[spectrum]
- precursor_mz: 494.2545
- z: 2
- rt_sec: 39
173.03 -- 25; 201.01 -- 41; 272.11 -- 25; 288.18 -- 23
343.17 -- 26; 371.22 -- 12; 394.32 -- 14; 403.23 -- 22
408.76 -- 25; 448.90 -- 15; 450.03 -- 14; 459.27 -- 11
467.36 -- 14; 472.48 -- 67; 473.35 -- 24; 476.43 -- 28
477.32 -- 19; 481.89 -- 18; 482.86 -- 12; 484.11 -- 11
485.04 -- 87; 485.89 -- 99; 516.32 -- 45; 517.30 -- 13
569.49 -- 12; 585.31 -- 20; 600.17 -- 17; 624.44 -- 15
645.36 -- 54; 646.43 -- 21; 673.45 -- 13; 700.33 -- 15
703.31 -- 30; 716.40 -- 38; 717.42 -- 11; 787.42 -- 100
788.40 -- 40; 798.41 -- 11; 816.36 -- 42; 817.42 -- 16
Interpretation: AEAAEIN[Deamidated]LR
Estimated confidence: 0.99
Formula: C41H70N12O16; Calculated mass: 986.5033 Da; Error: -8.9 ppm; Cleavages seen: 6 of 8; Neutral mass: 986.494 Da; Stretches of unproven order: A1-E2, L8-R9
Fragment annotation: a2 = 173.03; b2 = 201.01; b3 = 272.11; y2 = 288.18; b4 = 343.17; y7++ = 394.32; y3 = 403.23; parent-H2O++ = 485.04; y4 = 516.32; y4 13C = 517.30; b6 = 585.31; y5 = 645.36; y5 13C = 646.43; b7 = 700.33; y6 = 716.40; y6 13C = 717.42; y7 = 787.42; y7 13C = 788.40

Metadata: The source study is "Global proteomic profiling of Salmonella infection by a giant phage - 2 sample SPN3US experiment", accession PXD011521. The enzyme used for digestion was trypsin. The instrument in this experiment was LTQ Orbitrap Velos. Fragment m/z values are accurate only to about 0.5.